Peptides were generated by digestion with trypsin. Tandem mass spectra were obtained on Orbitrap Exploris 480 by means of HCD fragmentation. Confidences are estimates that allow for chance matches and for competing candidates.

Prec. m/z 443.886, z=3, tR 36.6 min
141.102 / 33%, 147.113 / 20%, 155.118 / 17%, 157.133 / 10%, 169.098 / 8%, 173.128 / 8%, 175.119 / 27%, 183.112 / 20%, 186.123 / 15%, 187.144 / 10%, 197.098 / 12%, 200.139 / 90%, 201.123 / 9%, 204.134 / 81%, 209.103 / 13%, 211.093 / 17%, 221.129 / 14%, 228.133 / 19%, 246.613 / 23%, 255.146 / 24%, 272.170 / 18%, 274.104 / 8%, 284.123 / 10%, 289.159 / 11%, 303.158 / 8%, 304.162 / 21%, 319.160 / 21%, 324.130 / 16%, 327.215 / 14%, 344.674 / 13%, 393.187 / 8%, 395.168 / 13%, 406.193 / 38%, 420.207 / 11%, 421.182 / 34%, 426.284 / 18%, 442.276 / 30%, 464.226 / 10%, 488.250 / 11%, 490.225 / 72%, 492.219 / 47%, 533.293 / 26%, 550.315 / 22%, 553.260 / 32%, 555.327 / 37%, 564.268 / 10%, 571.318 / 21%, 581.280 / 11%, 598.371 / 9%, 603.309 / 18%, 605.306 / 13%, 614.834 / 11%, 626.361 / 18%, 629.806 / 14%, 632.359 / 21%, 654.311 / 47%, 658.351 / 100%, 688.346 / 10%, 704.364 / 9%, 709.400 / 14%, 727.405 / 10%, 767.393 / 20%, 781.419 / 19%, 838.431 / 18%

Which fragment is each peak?
147.113 [y1 +K]; 204.134 [y2 +G]; 319.160 [y3 +D]; 406.193 [y4 +S]; 553.260 [y5 +F]; 654.311 [y6 +T]; 767.393 [y7 +L]; 838.431 [y8 +A]; 488.250 [y9^2 +H]; 581.280 [y11^2 +GE]; 629.806 [y12^2 +P]; 420.207 [y12^3]; 169.098 [b2 +AP]; 492.219 [b5 +GEH]; 246.613 [b5^2]; 186.123 [y2-18]; 141.102 [a2]; 464.226 [a5]; 284.123 [int. PGE]; 324.130 [int. GEH]; 395.168 [int. GEHA]; 421.182 [int. PGEH]; 605.306 [int. PGEHAL]

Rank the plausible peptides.
APGEHALTFSDGK
Reliability: confident, 99%
Probable second peptide in the scan: RAVVEATLGEER (3+, m/z 443.91): 175.119 [y1]; 304.162 [y2]; 327.215 [b3]; 426.284 [b4]; 490.225 [y4]; 555.327 [b5]; 603.309 [y5]; 626.361 [b6]; 727.405 [b7]